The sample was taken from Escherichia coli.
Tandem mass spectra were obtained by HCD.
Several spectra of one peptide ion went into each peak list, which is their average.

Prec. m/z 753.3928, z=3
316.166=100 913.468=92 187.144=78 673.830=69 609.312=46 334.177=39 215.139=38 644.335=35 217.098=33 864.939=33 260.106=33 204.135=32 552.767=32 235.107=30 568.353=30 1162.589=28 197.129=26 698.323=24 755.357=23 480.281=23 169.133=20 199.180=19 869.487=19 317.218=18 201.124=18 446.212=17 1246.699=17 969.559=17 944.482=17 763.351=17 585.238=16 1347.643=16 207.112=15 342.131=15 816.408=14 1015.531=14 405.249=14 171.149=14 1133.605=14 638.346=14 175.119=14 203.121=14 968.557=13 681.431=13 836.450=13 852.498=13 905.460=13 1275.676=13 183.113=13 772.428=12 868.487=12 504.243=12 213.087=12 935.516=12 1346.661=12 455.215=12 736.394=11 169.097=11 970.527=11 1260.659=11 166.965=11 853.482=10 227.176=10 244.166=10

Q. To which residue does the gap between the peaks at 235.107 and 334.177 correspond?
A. gap=99.070; residue=valine (V); residue mass=99.068

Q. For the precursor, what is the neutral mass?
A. 2257.157 Da, calculated as (m/z − 1.00728) × 3.

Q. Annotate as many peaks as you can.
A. {"y_2": 204.135, "y_3": 317.218, "y_4": 480.281, "y_7": 836.450, "y_8": 935.516, "y_15++": 816.408, "y_16++": 864.939, "y_17++": 913.468, "b_2": 235.107, "b_3": 334.177, "b_2-H2O": 217.098, "b_3-H2O": 316.166, "a_2": 207.112}

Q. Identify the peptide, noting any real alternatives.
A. FSVVPPGTGICHQVNLEYLGK (0.99)

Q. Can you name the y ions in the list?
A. y2, y3, y4, y7, y8, y15, y16 and y17.